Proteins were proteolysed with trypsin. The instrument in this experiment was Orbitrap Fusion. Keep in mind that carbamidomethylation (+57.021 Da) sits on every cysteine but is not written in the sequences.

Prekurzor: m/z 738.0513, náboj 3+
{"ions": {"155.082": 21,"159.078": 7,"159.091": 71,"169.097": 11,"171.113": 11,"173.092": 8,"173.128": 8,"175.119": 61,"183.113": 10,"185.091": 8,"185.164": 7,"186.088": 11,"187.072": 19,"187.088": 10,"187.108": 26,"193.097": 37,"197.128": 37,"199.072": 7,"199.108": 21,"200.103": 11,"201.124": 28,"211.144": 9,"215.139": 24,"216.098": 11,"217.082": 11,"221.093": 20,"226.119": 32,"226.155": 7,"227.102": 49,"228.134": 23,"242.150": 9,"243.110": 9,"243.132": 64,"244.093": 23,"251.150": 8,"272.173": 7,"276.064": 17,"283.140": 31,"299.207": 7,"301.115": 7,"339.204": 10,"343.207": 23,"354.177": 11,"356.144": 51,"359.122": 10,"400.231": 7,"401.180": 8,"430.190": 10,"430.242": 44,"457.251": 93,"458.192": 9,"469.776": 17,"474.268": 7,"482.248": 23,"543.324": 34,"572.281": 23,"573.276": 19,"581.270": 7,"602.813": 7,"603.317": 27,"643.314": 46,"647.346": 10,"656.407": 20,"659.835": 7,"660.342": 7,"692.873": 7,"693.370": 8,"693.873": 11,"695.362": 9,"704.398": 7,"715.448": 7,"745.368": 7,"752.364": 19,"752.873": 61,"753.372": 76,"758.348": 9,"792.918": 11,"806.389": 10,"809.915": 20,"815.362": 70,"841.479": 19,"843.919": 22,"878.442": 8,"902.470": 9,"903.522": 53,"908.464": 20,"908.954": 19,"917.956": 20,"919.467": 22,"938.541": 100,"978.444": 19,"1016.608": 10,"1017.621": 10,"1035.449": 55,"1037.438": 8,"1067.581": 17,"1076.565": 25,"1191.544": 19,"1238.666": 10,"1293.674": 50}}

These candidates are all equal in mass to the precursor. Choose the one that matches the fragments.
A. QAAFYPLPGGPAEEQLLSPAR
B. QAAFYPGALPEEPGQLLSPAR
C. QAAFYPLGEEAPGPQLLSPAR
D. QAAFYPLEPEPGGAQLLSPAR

B: QAAFYPGALPEEPGQLLSPAR.

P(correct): 99%
What each peak is: 938.541 = y9 | 175.119 = y1 | 356.144 = int PEE | 1293.674 = y12 | 430.242 = y4 | 543.324 = y5 | 226.119 = int PGA | 283.140 = int PGQ | 343.207 = y3 | 919.467 = b9 | 656.407 = y6 | 841.479 = y8 | 469.776 = y9++ | 1067.581 = y10 | 200.103 = b2 | 339.204 = int PGAL | 806.389 = b8 | 647.346 = y12++ | 242.150 = int GAL | 695.362 = y13-NH3++ | 401.180 = b4-NH3 | 581.270 = b5